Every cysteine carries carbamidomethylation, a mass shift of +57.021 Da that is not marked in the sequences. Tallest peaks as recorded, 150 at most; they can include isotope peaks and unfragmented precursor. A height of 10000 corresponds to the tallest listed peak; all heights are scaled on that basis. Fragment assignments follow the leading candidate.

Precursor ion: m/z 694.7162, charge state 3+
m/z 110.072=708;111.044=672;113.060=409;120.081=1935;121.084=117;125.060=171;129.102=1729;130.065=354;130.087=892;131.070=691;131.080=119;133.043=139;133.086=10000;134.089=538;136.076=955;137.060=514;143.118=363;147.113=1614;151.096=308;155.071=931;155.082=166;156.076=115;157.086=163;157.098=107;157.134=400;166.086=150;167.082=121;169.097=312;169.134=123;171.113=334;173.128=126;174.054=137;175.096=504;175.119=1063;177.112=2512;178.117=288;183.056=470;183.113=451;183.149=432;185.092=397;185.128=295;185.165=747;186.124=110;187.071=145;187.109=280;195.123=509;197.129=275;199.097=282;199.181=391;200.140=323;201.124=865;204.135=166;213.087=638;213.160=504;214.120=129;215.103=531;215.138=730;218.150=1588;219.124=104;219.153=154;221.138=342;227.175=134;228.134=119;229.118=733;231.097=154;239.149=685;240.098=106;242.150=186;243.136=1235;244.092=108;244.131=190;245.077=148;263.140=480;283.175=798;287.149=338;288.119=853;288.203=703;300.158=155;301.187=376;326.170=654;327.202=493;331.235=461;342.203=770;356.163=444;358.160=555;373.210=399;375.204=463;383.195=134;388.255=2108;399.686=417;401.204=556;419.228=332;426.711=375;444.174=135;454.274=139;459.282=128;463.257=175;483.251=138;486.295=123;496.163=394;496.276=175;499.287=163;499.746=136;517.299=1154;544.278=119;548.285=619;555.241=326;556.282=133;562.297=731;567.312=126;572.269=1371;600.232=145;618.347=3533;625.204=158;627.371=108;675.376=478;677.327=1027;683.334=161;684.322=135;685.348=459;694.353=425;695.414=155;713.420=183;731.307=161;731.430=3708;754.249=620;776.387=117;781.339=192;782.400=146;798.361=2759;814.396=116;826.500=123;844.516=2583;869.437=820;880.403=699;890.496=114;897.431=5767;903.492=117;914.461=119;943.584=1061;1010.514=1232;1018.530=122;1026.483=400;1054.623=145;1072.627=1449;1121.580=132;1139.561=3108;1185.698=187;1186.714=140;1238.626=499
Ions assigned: 147.113 [y1 +K] | 218.150 [y2 +A] | 331.235 [y3 +L] | 388.255 [y4 +G] | 517.299 [y5 +E] | 618.347 [y6 +T] | 731.430 [y7 +L] | 844.516 [y8 +L] | 943.584 [y9 +V] | 1072.627 [y10 +E] | 213.087 [b2 +DP] | 326.170 [b3 +I] | 684.322 [b6 +KDD] | 798.361 [b7 +N] | 399.686 [b7++] | 897.431 [b8 +V] | 1010.514 [b9 +I] | 1139.561 [b10 +E] | 1238.626 [b11 +V] | 129.102 [y1-H2O] | 130.087 [y1-NH3] | 200.140 [y2-H2O] | 201.124 [y2-NH3] | 499.287 [y5-H2O] | 713.420 [y7-H2O] | 826.500 [y8-H2O] | 1054.623 [y10-H2O] | 219.124 [b4-NH3++] | 781.339 [b7-NH3] | 880.403 [b8-NH3] | 185.092 [a2] | 869.437 [a8] | 143.118 [int(GL-CO)] | 157.134 [int(LA-CO)] | 171.113 [int(GL)] | 185.128 [int(LA)] | 185.165 [int(VI-CO)] | 186.124 [int(NV-CO)] | 187.071 [int(EG)] | 197.129 [int(LT-H2O)] | 199.181 [int(LL-CO)] | 213.160 [int(VI)] | 214.120 [int(NV)] | 215.138 [int(LT)] | 227.175 [int(LL)] | 229.118 [int(EV)] | 231.097 [int(TE)] | 242.150 [int(GLA)] | 243.136 [int(IE)] | 244.131 [int(KD)] | 288.119 [int(TEG)] | 300.158 [int(EGL)] | 327.202 [int(NVI)] | 342.203 [int(VIE)] | 401.204 [int(LTEG)] | 444.174 [int(DDNV)] | 683.334 [int(PIKDDN)] | 219.153 [y2 iso1]
Matches:
#1 DPIKDDNVIEVLLTEGLAK, probability 0.99
Modifications: none
Elemental formula: C92H156N22O32
Cleavages seen: 15 of 18
Observed mass: 2081.127 Da
Stretches of unproven order: D1-P2, K4-D6

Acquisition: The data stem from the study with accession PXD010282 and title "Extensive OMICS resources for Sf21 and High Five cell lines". Organisms in this study: Spodoptera frugiperda and Trichoplusia ni. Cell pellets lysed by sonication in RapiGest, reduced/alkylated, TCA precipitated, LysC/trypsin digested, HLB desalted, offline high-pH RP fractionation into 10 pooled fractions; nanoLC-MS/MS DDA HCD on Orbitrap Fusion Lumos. Sample details: strain: Sf21; material: cells; extract: tryptic peptides, high pH reversed-phase prefractionated; method: MaxQuant Andromeda peak list, HCD FTMS. The proteins had been digested by trypsin. Multiply charged fragments may be listed at their singly charged m/z, since the data were charge-deconvoluted.